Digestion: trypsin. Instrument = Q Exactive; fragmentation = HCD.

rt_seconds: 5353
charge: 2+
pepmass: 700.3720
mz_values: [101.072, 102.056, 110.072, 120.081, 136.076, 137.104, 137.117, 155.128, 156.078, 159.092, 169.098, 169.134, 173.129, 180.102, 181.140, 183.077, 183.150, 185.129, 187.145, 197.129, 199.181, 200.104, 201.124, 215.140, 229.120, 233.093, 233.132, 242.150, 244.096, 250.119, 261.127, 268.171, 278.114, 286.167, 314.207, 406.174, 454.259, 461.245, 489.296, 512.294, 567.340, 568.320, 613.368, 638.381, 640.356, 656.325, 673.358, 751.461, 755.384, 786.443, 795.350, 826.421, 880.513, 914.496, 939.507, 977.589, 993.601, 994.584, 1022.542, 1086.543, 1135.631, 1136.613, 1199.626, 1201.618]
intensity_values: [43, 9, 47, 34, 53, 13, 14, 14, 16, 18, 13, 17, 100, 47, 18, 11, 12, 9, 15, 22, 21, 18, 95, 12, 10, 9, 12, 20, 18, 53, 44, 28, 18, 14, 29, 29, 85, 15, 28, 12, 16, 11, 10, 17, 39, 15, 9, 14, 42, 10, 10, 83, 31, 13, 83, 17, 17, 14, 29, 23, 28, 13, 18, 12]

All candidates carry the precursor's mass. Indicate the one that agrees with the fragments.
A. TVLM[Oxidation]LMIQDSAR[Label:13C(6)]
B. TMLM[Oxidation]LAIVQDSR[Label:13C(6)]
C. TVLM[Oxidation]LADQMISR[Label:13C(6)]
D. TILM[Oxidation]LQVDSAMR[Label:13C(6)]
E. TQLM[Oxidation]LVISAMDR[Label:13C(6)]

(C)

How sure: confident, 99%
What each peak is: y1 181.140, y2 268.171, y4 512.294, y5 640.356, y6 755.384, y7 826.421, y8 939.507, y9 1086.543, y10 1199.626, b2 201.124, b3 314.207, b4 461.245, y9-CH4SO 1022.542, y10-CH4SO 1135.631, a2 173.129, immonium Q 101.072